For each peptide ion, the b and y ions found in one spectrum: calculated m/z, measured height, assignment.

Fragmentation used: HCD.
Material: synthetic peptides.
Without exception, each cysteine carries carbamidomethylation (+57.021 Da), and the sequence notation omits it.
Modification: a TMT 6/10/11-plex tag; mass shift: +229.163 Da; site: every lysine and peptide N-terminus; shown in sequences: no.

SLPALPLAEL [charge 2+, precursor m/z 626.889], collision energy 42
132.102 0.070 y(1)
261.145 0.010 y(2)
317.202 0.200 b(1)
332.182 0.010 y(3)
430.286 0.490 b(2)
527.339 0.080 b(3)
542.318 0.020 y(5)
598.376 1.000 b(4)
711.460 1.000 b(5)
808.513 0.020 b(6)
921.597 0.020 b(7)

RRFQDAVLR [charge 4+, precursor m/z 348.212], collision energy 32
175.119 0.562 y(1)
181.462 0.068 b(2)³⁺
194.139 0.014 y(3)²⁺
230.485 0.014 b(3)³⁺
271.690 0.041 b(2)²⁺
273.171 0.096 b(4)³⁺
288.203 1.000 y(2)
311.514 0.877 b(5)³⁺
335.193 0.096 b(6)³⁺
335.526 0.041 y(8)³⁺
345.224 0.384 b(3)²⁺
368.215 0.027 b(7)³⁺
386.271 0.014 b(1)
387.271 0.452 y(3)
409.253 0.123 b(4)²⁺
458.309 0.315 y(4)
466.767 0.616 b(5)²⁺
502.285 0.233 b(6)²⁺
502.785 0.110 y(8)²⁺
551.820 0.055 b(7)²⁺
573.336 0.137 y(5)
701.394 0.041 y(6)
848.462 0.027 y(7)

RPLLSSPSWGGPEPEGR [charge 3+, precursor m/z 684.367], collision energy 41
175.119 0.220 y(1)
193.639 0.020 b(1)²⁺
229.622 0.030 y(4)²⁺
232.140 0.550 y(2)
298.708 0.050 b(3)²⁺
342.669 0.030 y(6)²⁺
355.250 0.050 b(4)²⁺
361.183 0.030 y(3)
371.180 0.030 y(7)²⁺
386.271 0.230 b(1)
398.766 0.120 b(5)²⁺
442.282 0.190 b(6)²⁺
458.236 1.000 y(4)
490.808 0.060 b(7)²⁺
534.324 0.220 b(8)²⁺
587.278 0.090 y(5)
596.408 0.030 b(3)
627.364 0.050 b(9)²⁺
655.875 0.100 b(10)²⁺
709.492 0.050 b(4)
741.353 0.280 y(7)
796.524 0.070 b(5)
797.433 0.030 b(13)²⁺
798.374 0.790 y(8)
883.556 0.140 b(6)
984.453 0.210 y(9)
1067.641 0.130 b(8)
1071.485 0.170 y(10)
1168.538 0.100 y(11)
1255.570 0.020 y(12)
1367.763 0.030 b(11)

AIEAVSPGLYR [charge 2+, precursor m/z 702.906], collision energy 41
175.119 0.730 y(1)
301.207 0.910 b(1)
338.182 0.120 y(2)
414.291 0.370 b(2)
451.266 0.040 y(3)
508.288 0.040 y(4)
543.334 0.820 b(3)
605.341 0.360 y(5)
614.371 1.000 b(4)
692.373 0.180 y(6)
713.440 0.570 b(5)
791.441 0.120 y(7)
800.472 0.420 b(6)
862.478 0.430 y(8)
897.524 0.010 b(7)
954.546 0.200 b(8)
991.521 0.270 y(9)
1067.630 0.040 b(9)
1104.605 0.230 y(10)

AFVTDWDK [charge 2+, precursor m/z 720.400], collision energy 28
301.207 0.320 b(1)
376.276 1.000 y(1)
448.276 0.300 b(2)
491.303 0.100 y(2)
547.344 0.320 b(3)
648.392 0.150 b(4)
677.382 0.790 y(3)
763.419 0.880 b(5)
792.409 0.130 y(4)
893.457 0.290 y(5)
949.498 0.060 b(6)
992.525 0.150 y(6)
1064.525 0.520 b(7)
1139.593 0.200 y(7)

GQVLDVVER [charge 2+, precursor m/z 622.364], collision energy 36
175.119 0.500 y(1)
287.192 0.080 b(1)
304.162 0.040 y(2)
403.230 0.040 y(3)
415.250 0.160 b(2)
502.298 0.720 y(4)
514.319 0.200 b(3)
617.325 0.070 y(5)
627.403 0.120 b(4)
730.409 0.080 y(6)
742.430 1.000 b(5)
829.478 0.070 y(7)
841.498 0.330 b(6)
940.567 0.160 b(7)
957.536 0.050 y(8)
1069.609 0.160 b(8)